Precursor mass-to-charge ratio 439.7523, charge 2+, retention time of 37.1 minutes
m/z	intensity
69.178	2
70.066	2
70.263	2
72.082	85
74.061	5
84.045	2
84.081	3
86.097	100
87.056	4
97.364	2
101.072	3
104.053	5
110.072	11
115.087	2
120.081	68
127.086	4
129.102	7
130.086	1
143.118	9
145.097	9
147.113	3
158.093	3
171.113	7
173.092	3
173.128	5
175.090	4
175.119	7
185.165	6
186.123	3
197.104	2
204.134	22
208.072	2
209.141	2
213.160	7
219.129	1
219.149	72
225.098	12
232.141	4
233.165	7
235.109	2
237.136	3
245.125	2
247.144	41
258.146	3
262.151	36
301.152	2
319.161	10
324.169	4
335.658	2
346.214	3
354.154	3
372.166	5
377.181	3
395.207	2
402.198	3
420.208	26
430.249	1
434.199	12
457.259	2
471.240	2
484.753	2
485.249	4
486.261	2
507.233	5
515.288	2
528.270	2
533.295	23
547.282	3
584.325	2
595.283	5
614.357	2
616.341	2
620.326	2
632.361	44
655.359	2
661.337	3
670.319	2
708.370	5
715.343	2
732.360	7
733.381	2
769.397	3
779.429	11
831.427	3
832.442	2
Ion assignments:
72.08	imm. V
74.06	imm. T
84.08	imm. K-NH3
86.10	imm. L/I
120.08	imm. F
129.10	y1-H2O
130.09	y1-NH3
147.11	y1
185.17	int(VI-CO)
186.12	y2-H2O
204.13	y2
213.16	int(VI)
219.15	a2
247.14	b2
258.15	y5-H2O(2+)
301.15	y3-H2O
319.16	y3
346.21	b3
402.20	y4-H2O
420.21	y4
533.30	y5
614.36	y6-H2O
632.36	y6
779.43	y7
Possible identities: {"VFVITDGK": "99%"}
Formula: C41H67N9O12 | Share of listed intensity explained: 68% | Bonds covered: 7 of 7 | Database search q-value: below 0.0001 | Source protein: AIPR protein (Pden_2090, A1B3T8) | Protein positions: 150-157
Another precursor seems to contribute: LFSHVANLGDSR, 3+, precursor 439.23. Ions: y1 175.12, y2 262.15, y3 377.18, y4 434.20, b4 485.25, y5 547.28, b6 655.36, y7 732.36, b7 769.40, y8 831.43

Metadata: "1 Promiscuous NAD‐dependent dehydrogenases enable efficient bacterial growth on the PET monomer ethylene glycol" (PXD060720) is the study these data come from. Material from Paracoccus denitrificans SD1 was analysed. Experimental condition: material: cells. The digesting enzyme was trypsin. Mass spectrometer: Orbitrap Exploris 480. Fragmentation method: HCD.